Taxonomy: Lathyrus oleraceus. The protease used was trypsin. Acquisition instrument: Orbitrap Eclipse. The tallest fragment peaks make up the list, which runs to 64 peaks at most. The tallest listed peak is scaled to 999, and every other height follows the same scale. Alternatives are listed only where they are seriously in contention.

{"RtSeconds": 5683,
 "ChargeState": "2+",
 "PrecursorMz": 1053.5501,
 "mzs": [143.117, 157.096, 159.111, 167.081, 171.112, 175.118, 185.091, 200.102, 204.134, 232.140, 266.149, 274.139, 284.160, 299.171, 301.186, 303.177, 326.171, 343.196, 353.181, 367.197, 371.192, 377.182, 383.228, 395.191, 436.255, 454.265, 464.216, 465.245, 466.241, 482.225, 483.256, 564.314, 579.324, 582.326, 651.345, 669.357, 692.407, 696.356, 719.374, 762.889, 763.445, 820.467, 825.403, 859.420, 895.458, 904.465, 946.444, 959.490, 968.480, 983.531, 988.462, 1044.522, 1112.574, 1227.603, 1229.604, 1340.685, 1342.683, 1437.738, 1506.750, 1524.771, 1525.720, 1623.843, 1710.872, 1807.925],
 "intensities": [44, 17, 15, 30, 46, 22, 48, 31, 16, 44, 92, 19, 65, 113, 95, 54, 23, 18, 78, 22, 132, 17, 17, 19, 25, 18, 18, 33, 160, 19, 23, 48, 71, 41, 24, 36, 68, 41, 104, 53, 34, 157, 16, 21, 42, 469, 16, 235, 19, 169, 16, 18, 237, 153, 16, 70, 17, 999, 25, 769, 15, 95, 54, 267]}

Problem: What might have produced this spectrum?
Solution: VAQPSVSPLDEYGALIYAGR (confidence 99%)

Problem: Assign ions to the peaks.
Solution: y13 = 1437.74, y14 = 1524.77, y17 2+ = 904.47, y17 = 1807.93, y10 = 1112.57, y18-H2O 2+ = 959.49, y9 = 983.53, y4 = 466.24, y8 = 820.47, y11 = 1227.60, internal PSVS = 371.19, b3 = 299.17, y13 2+ = 719.37, y15 = 1623.84, internal PSV-H2O = 266.15, y5 = 579.32, y12 = 1340.69, y6 = 692.41, internal PSV = 284.16, y16 = 1710.87, y3 = 303.18, y14 2+ = 762.89, b6-H2O = 564.31, internal PS = 185.09, b2 = 171.11, a2 = 143.12, y2 = 232.14, y17-H2O 2+ = 895.46, b6 = 582.33, b7 = 669.36, y7 = 763.45, b5-H2O = 465.25, internal AQ = 200.10, internal PS-H2O = 167.08, y14-H2O = 1506.75, b7-H2O = 651.35, internal PLD = 326.17, b5 = 483.26, y1 = 175.12, internal SVS = 274.14, internal PS-CO = 157.10